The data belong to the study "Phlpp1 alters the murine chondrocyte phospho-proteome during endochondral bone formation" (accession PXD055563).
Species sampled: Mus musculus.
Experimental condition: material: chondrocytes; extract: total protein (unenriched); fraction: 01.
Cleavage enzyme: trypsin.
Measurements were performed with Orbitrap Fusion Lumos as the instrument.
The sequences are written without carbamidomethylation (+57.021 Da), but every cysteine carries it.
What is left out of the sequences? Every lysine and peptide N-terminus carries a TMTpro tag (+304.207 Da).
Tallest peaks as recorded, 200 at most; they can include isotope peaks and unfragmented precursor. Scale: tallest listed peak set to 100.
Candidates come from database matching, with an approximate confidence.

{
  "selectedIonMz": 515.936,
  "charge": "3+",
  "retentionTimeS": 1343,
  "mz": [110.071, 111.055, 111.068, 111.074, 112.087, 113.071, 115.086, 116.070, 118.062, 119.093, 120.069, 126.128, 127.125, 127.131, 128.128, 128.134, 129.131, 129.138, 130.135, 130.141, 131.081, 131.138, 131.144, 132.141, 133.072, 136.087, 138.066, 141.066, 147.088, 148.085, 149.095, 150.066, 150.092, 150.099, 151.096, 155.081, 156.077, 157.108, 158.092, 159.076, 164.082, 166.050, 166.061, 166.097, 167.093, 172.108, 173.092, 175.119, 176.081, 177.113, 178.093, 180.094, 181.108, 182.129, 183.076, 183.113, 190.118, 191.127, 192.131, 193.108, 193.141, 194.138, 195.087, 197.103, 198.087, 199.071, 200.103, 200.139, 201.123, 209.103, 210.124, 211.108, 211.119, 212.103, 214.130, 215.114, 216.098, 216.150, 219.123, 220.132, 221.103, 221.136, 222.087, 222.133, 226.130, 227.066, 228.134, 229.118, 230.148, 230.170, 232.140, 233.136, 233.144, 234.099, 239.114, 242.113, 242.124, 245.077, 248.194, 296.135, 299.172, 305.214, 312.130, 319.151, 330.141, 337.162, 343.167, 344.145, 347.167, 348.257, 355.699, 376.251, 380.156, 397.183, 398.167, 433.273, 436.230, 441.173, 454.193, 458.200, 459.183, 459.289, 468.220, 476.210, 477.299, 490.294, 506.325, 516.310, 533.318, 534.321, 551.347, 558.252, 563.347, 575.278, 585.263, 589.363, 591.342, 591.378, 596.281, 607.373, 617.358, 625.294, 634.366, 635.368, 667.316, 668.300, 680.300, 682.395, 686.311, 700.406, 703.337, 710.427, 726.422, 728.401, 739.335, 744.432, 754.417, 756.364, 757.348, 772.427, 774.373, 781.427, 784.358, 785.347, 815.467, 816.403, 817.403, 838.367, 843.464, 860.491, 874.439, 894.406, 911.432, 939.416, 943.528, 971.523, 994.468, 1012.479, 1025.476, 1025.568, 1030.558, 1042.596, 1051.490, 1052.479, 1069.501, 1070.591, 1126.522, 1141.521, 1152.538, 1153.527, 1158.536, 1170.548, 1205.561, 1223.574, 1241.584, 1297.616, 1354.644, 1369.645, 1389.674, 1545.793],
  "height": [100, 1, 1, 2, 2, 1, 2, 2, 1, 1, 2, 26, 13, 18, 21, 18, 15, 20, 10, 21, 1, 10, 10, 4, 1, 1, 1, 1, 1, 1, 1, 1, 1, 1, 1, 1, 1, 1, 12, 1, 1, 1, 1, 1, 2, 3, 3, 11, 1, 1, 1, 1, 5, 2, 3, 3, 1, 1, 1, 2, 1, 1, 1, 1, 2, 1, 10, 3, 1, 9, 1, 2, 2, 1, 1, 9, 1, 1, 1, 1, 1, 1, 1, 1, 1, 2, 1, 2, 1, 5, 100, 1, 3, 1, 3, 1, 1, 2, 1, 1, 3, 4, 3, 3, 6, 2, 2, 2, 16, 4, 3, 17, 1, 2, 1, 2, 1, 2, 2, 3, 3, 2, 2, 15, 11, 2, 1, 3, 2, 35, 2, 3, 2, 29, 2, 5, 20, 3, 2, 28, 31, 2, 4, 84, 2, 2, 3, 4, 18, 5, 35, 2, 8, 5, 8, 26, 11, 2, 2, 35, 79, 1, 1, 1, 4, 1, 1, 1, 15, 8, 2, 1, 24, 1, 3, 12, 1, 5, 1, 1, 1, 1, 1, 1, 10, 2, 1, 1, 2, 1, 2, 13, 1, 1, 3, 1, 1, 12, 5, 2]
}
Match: ATGTHAQVEDGR
Certainty: 0.99
PTMs: only the fixed ones
Molecular formula: C57[13C]7H105N19[15N]2O23
Calculated monoisotopic mass: 1544.7868 Da
Explained intensity: 83%
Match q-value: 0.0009
Protein's organism: Mus musculus
Neutral mass: 1544.786 Da
Fragment ions:
- 232.140: y2
- 110.071: immonium H
- 635.368: b4
- 774.373: y7
- 534.321: b3
- 772.427: b5
- 703.337: y6
- 617.358: b4-18
- 575.278: y5
- 607.373: a4
- 744.432: a5
- 126.128: tag reporter
- 911.432: y8
- 130.141: tag reporter
- 128.128: tag reporter
- 129.138: tag reporter
- 128.134: tag reporter
- 686.311: y6-17
- 127.131: tag reporter
- 376.251: b1
- 347.167: y3
- 843.464: b6
- 129.131: tag reporter
- 476.210: y4
- 1170.548: y11
- 127.125: tag reporter
- 971.523: b7
- 158.092: y1-17
- 175.119: y1
- 477.299: b2
- 754.417: b5-18
- 1069.501: y10
- 131.144: tag reporter
- 200.103: int(AQ)
- 130.135: tag reporter
- 131.138: tag reporter
- 209.103: int(HA)
- 215.114: y2-17
- 330.141: y3-17
- 1012.479: y9
- 181.108: int(HA-28)
- 348.257: a1
- 305.214: tag ion
- 815.467: a6
- 132.141: tag reporter
- 299.172: int(AQV)
- 233.144: y2 iso1
- 172.108: int(AQ-28)
- 458.200: y4-18
- 459.183: y4-17
- 239.114: int(TH)
- 943.528: a7
- 200.139: int(QV-28)
- 558.252: y5-17
- 112.087: immonium R-17
- 211.119: int(TH-28)
- 757.348: y7-17
- 1545.793: precursor
- 111.074: immonium H iso1
- 337.162: int(HAQ)
- 459.289: b2-18
- 211.108: int(VE-18)
- 397.183: int(TGTH)
- 756.364: y7-18
- 1152.538: y11-18
- 344.145: int(VED)
- 229.118: int(VE)
- 343.167: y6-18^2
- 1070.591: b8
- 227.066: int(ED-18)
- 245.077: int(ED)
- 894.406: y8-17
- 296.135: int(GTH)
- 436.230: int(HAQV)
- 506.325: a3
- 228.134: int(QV)
- 159.076: int(TG)
- 157.108: y1-18
- 214.130: y2-18
- 1153.527: y11-17
- 1042.596: a8
- 1354.644: b11-17
- 201.123: int(VE-28)
- 221.103: int(TH-18)
- 1051.490: y10-18
- 1052.479: y10-17
- 131.081: int(TG-28)
- 994.468: y9-18
- 141.066: int(TG-18)